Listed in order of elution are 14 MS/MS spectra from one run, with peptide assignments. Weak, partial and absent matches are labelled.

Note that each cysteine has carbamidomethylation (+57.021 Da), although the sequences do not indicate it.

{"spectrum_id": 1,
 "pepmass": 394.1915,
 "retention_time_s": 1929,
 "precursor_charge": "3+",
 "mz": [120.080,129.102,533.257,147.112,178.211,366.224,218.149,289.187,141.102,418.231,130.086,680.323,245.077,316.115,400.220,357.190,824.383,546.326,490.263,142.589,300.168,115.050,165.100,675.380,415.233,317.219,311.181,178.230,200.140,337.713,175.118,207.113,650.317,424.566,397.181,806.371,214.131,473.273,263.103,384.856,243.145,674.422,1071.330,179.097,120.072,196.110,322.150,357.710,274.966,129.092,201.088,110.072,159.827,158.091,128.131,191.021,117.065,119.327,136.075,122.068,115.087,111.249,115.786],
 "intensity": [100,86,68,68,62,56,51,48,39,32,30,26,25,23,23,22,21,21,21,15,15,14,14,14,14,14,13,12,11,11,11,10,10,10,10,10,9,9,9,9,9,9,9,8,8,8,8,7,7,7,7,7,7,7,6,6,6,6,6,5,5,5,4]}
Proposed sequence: NK(+114.04)GSFDEAAK (0.99)
Modified residues: a diglycine remnant of ubiquitin on K2
Calculated monoisotopic mass: 1179.5520 Da
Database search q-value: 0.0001
Source protein: Superkiller complex protein 3 (SKIC3, Q6PGP7)
Identified fragments:
120.080 → Imm-F
129.102 → y1-18
130.086 → y1-17
147.112 → y1
179.097 → b2(2+)
200.140 → y2-18
201.088 → internal-EA
218.149 → y2
245.077 → internal-DE
263.103 → internal-FD
289.187 → y3
300.168 → internal-K(+114.04)G
316.115 → internal-DEA
357.190 → b2
397.181 → b3-17
400.220 → y4-18
418.231 → y4
533.257 → y5
680.323 → y6
806.371 → y8-18
824.383 → y8

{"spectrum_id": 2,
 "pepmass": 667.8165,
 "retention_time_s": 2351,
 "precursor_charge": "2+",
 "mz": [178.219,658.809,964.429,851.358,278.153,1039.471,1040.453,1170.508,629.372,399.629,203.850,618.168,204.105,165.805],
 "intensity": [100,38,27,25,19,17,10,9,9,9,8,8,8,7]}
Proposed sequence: QK(+114.04)LEEDAEMK (0.90)
Modified residues: a diglycine remnant of ubiquitin on K2
Calculated monoisotopic mass: 1333.6184 Da
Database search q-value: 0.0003
Source protein: Lupus La protein (SSB, P05455)
Identified fragments:
278.153 → y2
658.809 → precursor-18(2+)
851.358 → y7
964.429 → y8
1039.471 → b8-18
1040.453 → b8-17
1170.508 → b9-18

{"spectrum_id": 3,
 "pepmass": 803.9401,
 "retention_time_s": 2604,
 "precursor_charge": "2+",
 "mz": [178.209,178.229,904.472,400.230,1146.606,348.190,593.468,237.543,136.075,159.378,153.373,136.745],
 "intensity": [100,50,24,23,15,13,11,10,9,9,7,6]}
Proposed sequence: ALYIK(+114.04)STMGKPQR (0.85)
Modified residues: a diglycine remnant of ubiquitin on K5
Calculated monoisotopic mass: 1605.8661 Da
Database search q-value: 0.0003
Source protein: Large ribosomal subunit protein uL1 (RPL10A, P62906)
Identified fragments:
136.075 → Imm-Y
348.190 → b3
400.230 → y3
904.472 → y8
1146.606 → y9

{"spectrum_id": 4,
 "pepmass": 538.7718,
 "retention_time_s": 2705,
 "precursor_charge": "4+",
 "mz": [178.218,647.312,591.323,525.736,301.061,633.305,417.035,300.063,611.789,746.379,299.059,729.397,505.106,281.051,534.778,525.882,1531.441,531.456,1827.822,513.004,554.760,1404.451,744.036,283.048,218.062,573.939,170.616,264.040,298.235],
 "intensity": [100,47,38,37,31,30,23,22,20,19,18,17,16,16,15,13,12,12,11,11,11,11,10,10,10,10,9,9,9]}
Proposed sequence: K(+114.04)AGHHQTAYNALLNAGESR (0.90)
Modified residues: a diglycine remnant of ubiquitin on K1
Calculated monoisotopic mass: 2151.0570 Da
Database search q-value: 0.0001
Source protein: Serine/threonine-protein kinase ATR (ATR, Q13535)
Identified fragments:
554.760 → b9(2+)
611.789 → b10(2+)
633.305 → y6
647.312 → b11(2+)
746.379 → y7

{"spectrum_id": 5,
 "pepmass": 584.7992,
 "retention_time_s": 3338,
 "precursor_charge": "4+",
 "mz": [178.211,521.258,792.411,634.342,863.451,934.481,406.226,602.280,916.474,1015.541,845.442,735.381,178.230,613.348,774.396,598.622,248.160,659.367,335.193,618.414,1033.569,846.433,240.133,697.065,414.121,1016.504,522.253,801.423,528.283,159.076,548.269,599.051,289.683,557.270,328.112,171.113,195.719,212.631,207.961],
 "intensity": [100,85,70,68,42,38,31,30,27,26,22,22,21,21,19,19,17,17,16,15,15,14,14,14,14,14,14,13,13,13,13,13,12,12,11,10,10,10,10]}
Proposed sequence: QKDTEPTNFK(+114.04)VAAGTLDASTK (0.95)
Modified residues: a diglycine remnant of ubiquitin on K10
Calculated monoisotopic mass: 2335.1656 Da
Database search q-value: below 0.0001
Source protein: Condensin complex subunit 2 (NCAPH, Q15003)
Identified fragments:
159.076 → internal-GT
171.113 → internal-VA
240.133 → b2-17
248.160 → y2
335.193 → y3
406.226 → y4
521.258 → y5
602.280 → b5
634.342 → y6
735.381 → y7
774.396 → y8-18
792.411 → y8
801.423 → internal-PTNFK(+114.04)V
845.442 → y9-18
846.433 → y9-17
863.451 → y9
916.474 → y10-18
934.481 → y10
1015.541 → y11-18
1033.569 → y11

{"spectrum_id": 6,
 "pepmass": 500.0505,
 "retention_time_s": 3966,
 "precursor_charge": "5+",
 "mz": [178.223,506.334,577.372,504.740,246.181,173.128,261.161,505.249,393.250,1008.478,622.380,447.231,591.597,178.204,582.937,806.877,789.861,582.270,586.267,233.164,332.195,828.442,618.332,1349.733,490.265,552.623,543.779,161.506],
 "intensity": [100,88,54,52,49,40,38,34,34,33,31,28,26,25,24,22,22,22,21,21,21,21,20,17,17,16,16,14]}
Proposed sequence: SLK(+114.04)HSPEDPEKYSCFALFVK (0.90)
Modified residues: a diglycine remnant of ubiquitin on K3
Calculated monoisotopic mass: 2495.2155 Da
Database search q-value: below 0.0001
Source protein: DNA-dependent protein kinase catalytic subunit (PRKDC, P78527)
Identified fragments:
173.128 → a2
233.164 → internal-LF-28
246.181 → y2
261.161 → internal-LF
332.195 → internal-FAL
393.250 → y3
447.231 → b7(2+)
504.740 → b8(2+)
506.334 → y4
577.372 → y5
591.597 → b14(3+)
806.877 → b13(2+)
1008.478 → b8

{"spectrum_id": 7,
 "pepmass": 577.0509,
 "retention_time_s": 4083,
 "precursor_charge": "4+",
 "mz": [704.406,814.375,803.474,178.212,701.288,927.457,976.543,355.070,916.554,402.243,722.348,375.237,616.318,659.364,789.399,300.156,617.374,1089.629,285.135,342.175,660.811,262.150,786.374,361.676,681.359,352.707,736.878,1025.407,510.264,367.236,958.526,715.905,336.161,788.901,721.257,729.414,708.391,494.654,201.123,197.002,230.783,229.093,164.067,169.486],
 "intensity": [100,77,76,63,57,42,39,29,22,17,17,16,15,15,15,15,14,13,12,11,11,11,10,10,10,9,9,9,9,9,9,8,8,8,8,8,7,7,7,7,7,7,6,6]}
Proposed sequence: TNRPFISQK(+114.04)IHFPDFSTR (0.90)
Modified residues: a diglycine remnant of ubiquitin on K9
Calculated monoisotopic mass: 2304.1763 Da
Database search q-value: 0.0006
Source protein: Polycomb protein EED (EED, O75530)
Identified fragments:
300.156 → b5-17(2+)
336.161 → y8(3+)
361.676 → y6(2+)
510.264 → y4
616.318 → b5
681.359 → y10(2+)
722.348 → y6
729.414 → b6
736.878 → y11-17(2+)
788.901 → y12(2+)
789.399 → y12(2+) M+1
927.457 → b8-17

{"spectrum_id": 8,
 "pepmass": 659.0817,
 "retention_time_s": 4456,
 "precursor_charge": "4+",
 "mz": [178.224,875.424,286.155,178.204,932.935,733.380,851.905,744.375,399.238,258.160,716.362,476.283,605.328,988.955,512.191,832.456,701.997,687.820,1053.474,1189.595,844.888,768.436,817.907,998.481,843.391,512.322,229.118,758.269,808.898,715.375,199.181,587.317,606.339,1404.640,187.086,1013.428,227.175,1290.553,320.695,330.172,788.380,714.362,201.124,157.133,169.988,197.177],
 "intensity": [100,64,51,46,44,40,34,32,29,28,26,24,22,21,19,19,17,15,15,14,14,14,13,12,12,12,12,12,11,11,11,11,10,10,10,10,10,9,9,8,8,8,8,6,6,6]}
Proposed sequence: VWLLQQYSGMTHEDIVQESK(+114.04)K (0.99)
Modified residues: a diglycine remnant of ubiquitin on K20
Calculated monoisotopic mass: 2632.2955 Da
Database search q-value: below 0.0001
Source protein: Zinc finger CCCH domain-containing protein 7B (ZC3H7B, Q9UGR2)
Identified fragments:
199.181 → internal-LL-28
201.124 → internal-DI-28
227.175 → internal-LL
229.118 → internal-DI
258.160 → a2
286.155 → b2
399.238 → b3
476.283 → y3
512.322 → b4
587.317 → y4-18
605.328 → y4
714.362 → y11(2+)
715.375 → y5-18
716.362 → y5-17
733.380 → y5
768.436 → b6
832.456 → y6
843.391 → y14-17(2+)
844.888 → b14(2+)
851.905 → y14(2+)
988.955 → y16-17(2+)
1189.595 → y9

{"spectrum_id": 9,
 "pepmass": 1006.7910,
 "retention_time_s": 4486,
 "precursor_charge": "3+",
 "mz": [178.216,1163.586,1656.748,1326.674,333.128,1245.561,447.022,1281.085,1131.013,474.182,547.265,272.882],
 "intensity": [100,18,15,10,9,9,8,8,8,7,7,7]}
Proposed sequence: NSQEAEVSCPFIDNTYSCSGK(+114.04)LLER (0.60)
Identified fragments:
1131.013 → y18(2+)
1163.586 → y9
1656.748 → y13

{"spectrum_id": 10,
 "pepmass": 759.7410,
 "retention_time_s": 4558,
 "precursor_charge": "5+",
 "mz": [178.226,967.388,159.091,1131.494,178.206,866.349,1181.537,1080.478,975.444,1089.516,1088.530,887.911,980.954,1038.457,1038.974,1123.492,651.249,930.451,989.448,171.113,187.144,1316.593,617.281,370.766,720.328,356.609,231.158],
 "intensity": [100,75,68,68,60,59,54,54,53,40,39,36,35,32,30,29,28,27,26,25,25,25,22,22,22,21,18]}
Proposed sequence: LGTYMGHTGAVWCVDADWDTK(+114.04)HVLTGSADNSCR (0.90)
Modified residues: a diglycine remnant of ubiquitin on K21
Calculated monoisotopic mass: 3793.6672 Da
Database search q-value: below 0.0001
Source protein: Eukaryotic translation initiation factor 3 subunit I (EIF3I, Q13347)
Identified fragments:
159.091 → Imm-W
171.113 → b2
651.249 → y5
866.349 → y8
887.911 → y15(2+)
967.388 → y9
980.954 → y16(2+)
989.448 → b10
1038.457 → y17(2+)
1080.478 → y10
1088.530 → b11
1131.494 → y19(2+)
1316.593 → y12

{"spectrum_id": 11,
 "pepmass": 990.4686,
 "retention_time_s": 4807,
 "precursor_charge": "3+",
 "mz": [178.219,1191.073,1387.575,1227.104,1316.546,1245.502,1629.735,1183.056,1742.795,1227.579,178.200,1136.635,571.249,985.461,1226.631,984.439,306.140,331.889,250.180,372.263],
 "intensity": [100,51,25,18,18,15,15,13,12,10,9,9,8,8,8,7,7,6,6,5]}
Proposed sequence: SSNQTAPSLNNIIK(+114.04)AATCEGSESSGFGK (0.90)
Modified residues: a diglycine remnant of ubiquitin on K14
Calculated monoisotopic mass: 2968.3832 Da
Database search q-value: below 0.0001
Source protein: Centrosomal protein of 131 kDa (CEP131, Q9UPN4)
Identified fragments:
571.249 → b6-18
984.439 → y10
985.461 → y18(2+)
1191.073 → y22(2+)
1227.579 → b12
1245.502 → y12
1316.546 → y13
1387.575 → y14
1629.735 → y15
1742.795 → y16

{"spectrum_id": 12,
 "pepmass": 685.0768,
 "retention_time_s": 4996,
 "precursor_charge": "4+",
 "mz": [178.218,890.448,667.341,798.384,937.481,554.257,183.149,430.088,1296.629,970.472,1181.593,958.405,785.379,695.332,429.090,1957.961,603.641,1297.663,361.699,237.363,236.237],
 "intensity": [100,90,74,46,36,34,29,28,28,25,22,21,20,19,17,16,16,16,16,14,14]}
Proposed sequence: SLHSELMCPICLDMLK(+114.04)NTMTTK (0.90)
Modified residues: a diglycine remnant of ubiquitin on K16
Calculated monoisotopic mass: 2736.2777 Da
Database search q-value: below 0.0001
Identified fragments:
554.257 → b5
667.341 → b6
695.332 → y6
785.379 → y12(2+)
798.384 → b7
890.448 → y14(2+)
937.481 → y7
958.405 → b8
970.472 → y15(2+)
1181.593 → y9
1296.629 → y10

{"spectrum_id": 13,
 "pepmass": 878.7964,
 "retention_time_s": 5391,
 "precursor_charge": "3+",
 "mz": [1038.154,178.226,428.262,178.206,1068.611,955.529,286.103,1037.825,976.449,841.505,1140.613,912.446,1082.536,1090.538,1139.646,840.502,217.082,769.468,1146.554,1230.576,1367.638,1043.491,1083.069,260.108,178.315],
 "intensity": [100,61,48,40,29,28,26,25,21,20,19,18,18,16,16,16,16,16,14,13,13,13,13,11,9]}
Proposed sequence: KLVQTTYECLMQAIDAVK(+114.04)PGVR (0.90)
Modified residues: a diglycine remnant of ubiquitin on K18
Calculated monoisotopic mass: 2633.3669 Da
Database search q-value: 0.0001
Source protein: Methionine aminopeptidase 1 (METAP1, P53582)
Identified fragments:
428.262 → y4
769.468 → y6
840.502 → y7
955.529 → y8
1068.611 → y9
1139.646 → y10

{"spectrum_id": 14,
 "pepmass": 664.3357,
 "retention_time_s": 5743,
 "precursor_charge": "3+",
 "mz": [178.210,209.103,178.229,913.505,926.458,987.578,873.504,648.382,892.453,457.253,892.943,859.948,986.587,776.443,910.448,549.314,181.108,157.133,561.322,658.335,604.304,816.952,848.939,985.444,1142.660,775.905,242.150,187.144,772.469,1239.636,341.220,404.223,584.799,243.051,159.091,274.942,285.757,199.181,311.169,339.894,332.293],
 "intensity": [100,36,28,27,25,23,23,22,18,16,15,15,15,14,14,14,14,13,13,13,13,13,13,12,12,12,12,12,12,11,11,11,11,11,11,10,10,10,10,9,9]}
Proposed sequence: AHSFLM(+15.99)DFIHQVGLFGR (0.90)
Modified residues: oxidation on M6
Calculated monoisotopic mass: 1989.9883 Da
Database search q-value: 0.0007
Source protein: Nuclear pore complex protein Nup133 (NUP133, Q8WUM0)
Identified fragments:
181.108 → a2
209.103 → b2
457.253 → y8(2+)
549.314 → y5
648.382 → y6
658.335 → precursor-18(3+)
776.443 → y7
913.505 → y8

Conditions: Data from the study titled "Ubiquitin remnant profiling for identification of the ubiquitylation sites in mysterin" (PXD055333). The analysed material came from Homo sapiens. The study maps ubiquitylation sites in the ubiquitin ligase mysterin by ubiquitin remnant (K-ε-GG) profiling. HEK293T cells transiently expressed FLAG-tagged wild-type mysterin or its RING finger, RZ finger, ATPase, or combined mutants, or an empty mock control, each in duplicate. Recorded for this sample: strain: HEK293T; material: cells; genotype: mysterin RING finger mutant (H4014N) overexpression; extract: K-ε-GG ubiquitin remnant peptide enrichment. Enzyme: trypsin. Instrument used: Orbitrap Fusion Lumos. Fragmentation used: HCD.